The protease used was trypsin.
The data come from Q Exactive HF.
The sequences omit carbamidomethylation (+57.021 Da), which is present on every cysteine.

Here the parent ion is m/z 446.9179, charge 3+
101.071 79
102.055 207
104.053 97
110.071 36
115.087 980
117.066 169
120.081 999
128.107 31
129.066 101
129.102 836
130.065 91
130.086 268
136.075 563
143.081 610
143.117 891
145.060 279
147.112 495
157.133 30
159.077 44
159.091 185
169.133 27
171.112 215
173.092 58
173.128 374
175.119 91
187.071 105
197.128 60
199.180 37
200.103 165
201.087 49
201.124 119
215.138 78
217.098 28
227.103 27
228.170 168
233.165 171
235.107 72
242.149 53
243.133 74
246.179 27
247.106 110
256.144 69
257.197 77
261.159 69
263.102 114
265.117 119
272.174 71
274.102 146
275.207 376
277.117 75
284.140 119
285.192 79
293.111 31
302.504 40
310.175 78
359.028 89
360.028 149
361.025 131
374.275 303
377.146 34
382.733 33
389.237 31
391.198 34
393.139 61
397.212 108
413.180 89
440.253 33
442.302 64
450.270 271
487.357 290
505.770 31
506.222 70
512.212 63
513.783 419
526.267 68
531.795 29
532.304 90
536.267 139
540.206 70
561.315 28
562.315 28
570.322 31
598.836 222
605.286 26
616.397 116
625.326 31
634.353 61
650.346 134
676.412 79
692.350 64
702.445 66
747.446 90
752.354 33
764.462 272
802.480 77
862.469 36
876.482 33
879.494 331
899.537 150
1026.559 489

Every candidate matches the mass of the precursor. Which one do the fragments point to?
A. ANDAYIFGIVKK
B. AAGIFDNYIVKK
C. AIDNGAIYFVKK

Option B: AAGIFDNYIVKK. Counting the matched b and y ions gives 5 for A, 15 for B and 4 for C.

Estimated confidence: near certain, 99%
Peak labels:
- internal-AG-28, 101.071
- a2, 115.087
- imm. F, 120.081
- internal-AG, 129.066
- y1-18, 129.102
- y1-17, 130.086
- imm. Y, 136.075
- b2, 143.081
- internal-GI-28, 143.117
- y1, 147.112
- internal-GI, 171.112
- b3, 200.103
- internal-VK, 228.170
- internal-IF-28, 233.165
- internal-FD-28, 235.107
- internal-AGI, 242.149
- y2-18, 257.197
- internal-IF, 261.159
- internal-FD, 263.102
- y2, 275.207
- y3, 374.275
- internal-FDN, 377.146
- y6^2+, 382.733
- internal-NYI, 391.198
- internal-DNY, 393.139
- y7^2+, 440.253
- y4, 487.357
- internal-DNYI, 506.222
- y8^2+, 513.783
- internal-FDNY, 540.206
- y9-18^2+, 561.315
- y9^2+, 570.322
- y10^2+, 598.836
- y11^2+, 634.353
- y6, 764.462
- y7-17, 862.469
- y7, 879.494
- y8, 1026.559